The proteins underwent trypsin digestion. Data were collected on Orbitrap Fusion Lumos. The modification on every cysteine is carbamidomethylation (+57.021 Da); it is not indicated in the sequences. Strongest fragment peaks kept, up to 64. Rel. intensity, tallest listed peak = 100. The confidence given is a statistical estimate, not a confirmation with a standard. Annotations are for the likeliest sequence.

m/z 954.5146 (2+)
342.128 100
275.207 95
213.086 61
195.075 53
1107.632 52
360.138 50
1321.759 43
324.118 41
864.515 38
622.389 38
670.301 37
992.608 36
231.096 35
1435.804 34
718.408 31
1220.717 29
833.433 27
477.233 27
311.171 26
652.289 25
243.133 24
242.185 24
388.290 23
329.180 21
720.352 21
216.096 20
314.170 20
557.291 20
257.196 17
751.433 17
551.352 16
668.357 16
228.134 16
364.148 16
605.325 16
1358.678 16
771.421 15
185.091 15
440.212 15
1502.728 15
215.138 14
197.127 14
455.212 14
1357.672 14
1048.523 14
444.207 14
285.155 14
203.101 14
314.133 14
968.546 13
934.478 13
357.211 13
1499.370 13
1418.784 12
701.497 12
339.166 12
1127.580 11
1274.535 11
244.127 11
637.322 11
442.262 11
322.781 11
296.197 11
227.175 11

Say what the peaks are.
342.128 (b3-18) | 275.207 (y2) | 213.086 (b2-18) | 1107.632 (y9) | 360.138 (b3) | 1321.759 (y11) | 864.515 (y7) | 622.389 (y5) | 670.301 (b6-18) | 992.608 (y8) | 231.096 (b2) | 1435.804 (y12) | 718.408 (y12^2) | 1220.717 (y10) | 477.233 (int LEAY) | 311.171 (int LNT-18) | 243.133 (int EL) | 242.185 (int KL) | 388.290 (y3) | 329.180 (int LNT) | 216.096 (int NT) | 314.170 (int LEA) | 257.196 (y2-18) | 751.433 (y6) | 551.352 (y4) | 228.134 (int LN) | 364.148 (int EAY) | 1358.678 (b12 isotope) | 1502.728 (b13-18) | 215.138 (int TL) | 197.127 (int TL-18) | 455.212 (b4-18) | 1357.672 (b12) | 444.207 (int NTLD) | 203.101 (a2) | 357.211 (int LDK) | 1418.784 (y12-17) | 244.127 (int DK) | 442.262 (int LNTL)

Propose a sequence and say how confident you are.
1. ETELNTLDKLEAYIKK, secure

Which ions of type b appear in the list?
b2, b3 and b12.

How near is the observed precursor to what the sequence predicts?
Error in ppm: -5.5 (calculated m/z 954.5199).

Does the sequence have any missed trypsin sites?
The chain stayed uncut after K9 and K15, which makes 2.